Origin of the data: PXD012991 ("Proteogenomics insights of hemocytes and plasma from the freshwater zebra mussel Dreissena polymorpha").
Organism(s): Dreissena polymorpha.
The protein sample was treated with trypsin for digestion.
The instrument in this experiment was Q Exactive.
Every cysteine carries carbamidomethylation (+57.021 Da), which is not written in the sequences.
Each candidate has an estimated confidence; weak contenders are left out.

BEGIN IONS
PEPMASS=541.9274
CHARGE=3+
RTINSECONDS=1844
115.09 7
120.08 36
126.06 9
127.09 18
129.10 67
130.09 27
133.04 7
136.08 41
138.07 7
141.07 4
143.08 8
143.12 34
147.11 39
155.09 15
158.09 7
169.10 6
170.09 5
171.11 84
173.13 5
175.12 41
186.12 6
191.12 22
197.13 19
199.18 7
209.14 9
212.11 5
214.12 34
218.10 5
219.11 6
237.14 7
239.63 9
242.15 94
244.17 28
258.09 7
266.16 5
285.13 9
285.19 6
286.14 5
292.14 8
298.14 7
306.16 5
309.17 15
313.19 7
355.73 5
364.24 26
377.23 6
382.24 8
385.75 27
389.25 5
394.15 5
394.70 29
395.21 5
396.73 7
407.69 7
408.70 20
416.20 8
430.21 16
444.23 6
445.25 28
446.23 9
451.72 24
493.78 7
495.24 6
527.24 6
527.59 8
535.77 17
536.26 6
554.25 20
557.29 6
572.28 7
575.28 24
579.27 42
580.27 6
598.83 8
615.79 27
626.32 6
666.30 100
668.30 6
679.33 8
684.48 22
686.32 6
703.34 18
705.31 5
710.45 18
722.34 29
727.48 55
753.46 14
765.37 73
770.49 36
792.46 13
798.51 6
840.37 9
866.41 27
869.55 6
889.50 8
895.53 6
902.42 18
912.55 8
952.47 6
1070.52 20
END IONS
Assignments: 120.08 = imm(F); 133.04 = imm(C(cam)); 158.09 = y1-NH3; 175.12 = y1; 212.11 = b3++; 292.14 = b2-NH3; 306.16 = internal-PAH; 309.17 = b2; 430.21 = b7++; 451.72 = y7++; 535.77 = y9++; 536.26 = precursor-NH3+++; 554.25 = b4; 579.27 = y4; 666.30 = y5; 705.31 = b6-NH3; 722.34 = b6; 765.37 = y6; 902.42 = y7; 1070.52 = y9
Candidate sequences:
1. HK[+43.0058]NMPAHVSPCFR (good)
PTMs: carbamylation on K2; Elemental formula: C69H106N24O18S2; Theoretical neutral mass: 1622.7558 Da; Intensity explained: 28%; Species: Dreissena polymorpha